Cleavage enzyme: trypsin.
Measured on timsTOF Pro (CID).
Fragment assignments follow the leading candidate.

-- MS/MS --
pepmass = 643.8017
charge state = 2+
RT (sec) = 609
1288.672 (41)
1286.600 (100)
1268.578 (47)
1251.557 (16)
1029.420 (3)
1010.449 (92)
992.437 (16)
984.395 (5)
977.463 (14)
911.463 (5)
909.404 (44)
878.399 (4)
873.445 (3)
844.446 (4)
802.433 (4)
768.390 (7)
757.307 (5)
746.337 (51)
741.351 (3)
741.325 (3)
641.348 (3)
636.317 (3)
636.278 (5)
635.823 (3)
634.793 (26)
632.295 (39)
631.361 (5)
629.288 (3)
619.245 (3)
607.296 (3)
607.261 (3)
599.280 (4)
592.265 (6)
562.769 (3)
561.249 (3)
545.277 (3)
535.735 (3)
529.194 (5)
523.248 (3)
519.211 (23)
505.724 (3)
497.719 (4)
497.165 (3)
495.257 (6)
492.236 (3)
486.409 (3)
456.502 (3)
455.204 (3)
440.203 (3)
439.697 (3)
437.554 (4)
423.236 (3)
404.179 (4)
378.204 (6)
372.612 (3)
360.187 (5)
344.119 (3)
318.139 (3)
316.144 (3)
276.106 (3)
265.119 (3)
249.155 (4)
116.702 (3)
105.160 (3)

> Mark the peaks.
prec: 1286.60
y9: 1010.45
y7: 746.34
y8: 909.40
y6: 632.30
prec-H2O(2+): 634.79
y5: 519.21
y9-H2O: 992.44
b6: 768.39
b3: 378.20
b3-H2O: 360.19
y4: 404.18
a2: 249.16
y8(2+): 455.20
b4-H2O: 523.25
internal TY: 265.12
y9(2+): 505.72

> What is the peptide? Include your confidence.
{"YLTYNLDGGDR": "99%"}

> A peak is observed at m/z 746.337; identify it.
Assignment for m/z 746.337: y7, i.e. the last 7 residues (NLDGGDR), charge 1+.

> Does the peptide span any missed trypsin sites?
There are none.

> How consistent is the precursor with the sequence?
A theoretical m/z of 643.8042 puts the error at -3.9 ppm.